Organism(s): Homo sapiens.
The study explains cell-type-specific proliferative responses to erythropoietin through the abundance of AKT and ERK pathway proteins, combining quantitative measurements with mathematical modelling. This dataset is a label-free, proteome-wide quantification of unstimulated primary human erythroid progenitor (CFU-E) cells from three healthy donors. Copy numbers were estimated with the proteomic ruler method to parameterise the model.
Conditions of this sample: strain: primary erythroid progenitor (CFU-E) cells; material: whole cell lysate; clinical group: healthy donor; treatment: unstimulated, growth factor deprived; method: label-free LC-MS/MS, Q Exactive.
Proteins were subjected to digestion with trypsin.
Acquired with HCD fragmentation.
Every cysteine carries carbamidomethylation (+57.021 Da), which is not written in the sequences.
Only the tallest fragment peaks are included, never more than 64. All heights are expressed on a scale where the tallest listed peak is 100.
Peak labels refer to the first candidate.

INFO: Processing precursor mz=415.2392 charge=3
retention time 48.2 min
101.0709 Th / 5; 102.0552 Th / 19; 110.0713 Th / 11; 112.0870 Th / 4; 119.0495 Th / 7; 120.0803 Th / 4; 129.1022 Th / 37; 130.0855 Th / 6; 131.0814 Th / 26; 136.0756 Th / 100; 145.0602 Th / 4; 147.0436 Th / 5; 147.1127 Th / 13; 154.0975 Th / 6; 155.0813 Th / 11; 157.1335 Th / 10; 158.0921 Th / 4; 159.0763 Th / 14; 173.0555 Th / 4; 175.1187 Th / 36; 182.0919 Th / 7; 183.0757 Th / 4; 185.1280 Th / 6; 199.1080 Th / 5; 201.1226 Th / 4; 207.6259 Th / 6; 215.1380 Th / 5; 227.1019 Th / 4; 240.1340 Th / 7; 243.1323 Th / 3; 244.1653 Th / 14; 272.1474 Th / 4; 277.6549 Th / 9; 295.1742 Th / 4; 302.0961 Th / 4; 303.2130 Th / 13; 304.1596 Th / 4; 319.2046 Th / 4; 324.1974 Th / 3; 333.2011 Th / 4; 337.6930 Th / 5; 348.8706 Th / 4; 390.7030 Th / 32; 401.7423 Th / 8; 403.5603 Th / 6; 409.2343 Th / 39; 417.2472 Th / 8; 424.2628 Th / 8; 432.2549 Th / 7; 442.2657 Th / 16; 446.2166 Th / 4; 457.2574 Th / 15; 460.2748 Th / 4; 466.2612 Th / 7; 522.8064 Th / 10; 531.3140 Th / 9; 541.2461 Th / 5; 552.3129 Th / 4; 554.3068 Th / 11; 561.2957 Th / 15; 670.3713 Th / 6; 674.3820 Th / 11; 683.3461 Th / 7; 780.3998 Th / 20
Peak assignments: 101.07 [a1], 102.06 [imm E], 112.09 [imm R-NH3], 158.09 [y1-NH3], 175.12 [y1], 182.09 [b2-H2O], 183.08 [b2-NH3], 207.63 [y3-H2O++], 272.15 [y4-H2O++], 295.17 [b3-H2O], 303.21 [y2], 333.20 [b6-H2O++], 337.69 [y5++], 348.87 [y8+++], 401.74 [y6++], 409.23 [p-H2O+++], 432.25 [y3], 442.27 [int ALEK], 457.26 [y7-H2O++], 466.26 [y7++], 522.81 [y8++], 552.31 [b5-H2O], 561.30 [y4], 674.38 [y5]
Best candidate: QALEKLEEKR
Confidence: almost certain, 99%
PTMs: none
Calculated monoisotopic mass: 1242.6932 Da
Mass error: +2.1 ppm
Share of listed intensity explained: 36%
Protein's organism: Homo sapiens
Residues the ladder does not order: Q1-A2